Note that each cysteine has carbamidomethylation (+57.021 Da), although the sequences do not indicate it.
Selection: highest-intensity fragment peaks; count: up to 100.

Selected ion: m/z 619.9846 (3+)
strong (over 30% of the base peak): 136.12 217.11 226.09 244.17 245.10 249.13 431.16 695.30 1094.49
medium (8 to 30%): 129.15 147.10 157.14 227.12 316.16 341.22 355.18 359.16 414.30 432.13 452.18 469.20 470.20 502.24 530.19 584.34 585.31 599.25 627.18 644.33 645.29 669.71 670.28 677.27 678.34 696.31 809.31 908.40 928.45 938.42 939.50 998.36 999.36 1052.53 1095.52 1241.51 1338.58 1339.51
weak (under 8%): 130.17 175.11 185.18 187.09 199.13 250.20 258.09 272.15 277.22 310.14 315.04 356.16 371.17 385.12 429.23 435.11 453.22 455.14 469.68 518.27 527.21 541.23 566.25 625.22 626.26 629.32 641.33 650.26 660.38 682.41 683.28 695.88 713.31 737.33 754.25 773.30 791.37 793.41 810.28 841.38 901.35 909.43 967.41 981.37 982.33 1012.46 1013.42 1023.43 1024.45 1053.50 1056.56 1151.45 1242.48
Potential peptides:
  YIPFADVNPQEPKDPK | firm, 99%
Molecular formula: C86H128N20O26
Calculated monoisotopic mass: 1856.9309 Da
Intensity explained: 41%
Taxon: Trichodesmium erythraeum
Precursor neutral mass: 1856.932 Da
Residues the ladder does not order: Y1-I2, P3-F4, A5-D6, P12-K13
Marked peaks:
147.10,y1 +K
244.17,y2 +P
359.16,y3 +D
584.34,y5 +PK
713.31,y6 +E
841.38,y7 +Q
938.42,y8 +P
469.68,y8²⁺
1052.53,y9 +N
1151.45,y10 +V
669.71,y12²⁺ +AD
791.37,y14²⁺ +PF
277.22,b2 +YI
129.15,y1-H2O
226.09,y2-H2O
341.22,y3-H2O
469.20,y4-H2O
695.30,y6-H2O
677.27,b12-H2O²⁺
249.13,a2
136.12,immonium Y
585.31,y5+i
939.50,y8+i
1053.50,y9+i

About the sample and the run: Biological source: Trichodesmium erythraeum IMS101. The sample: strain: IMS101. The enzyme used for digestion was trypsin. Mass spectrometer used: Orbitrap Fusion. Expect fragment mass errors of up to 0.5 m/z.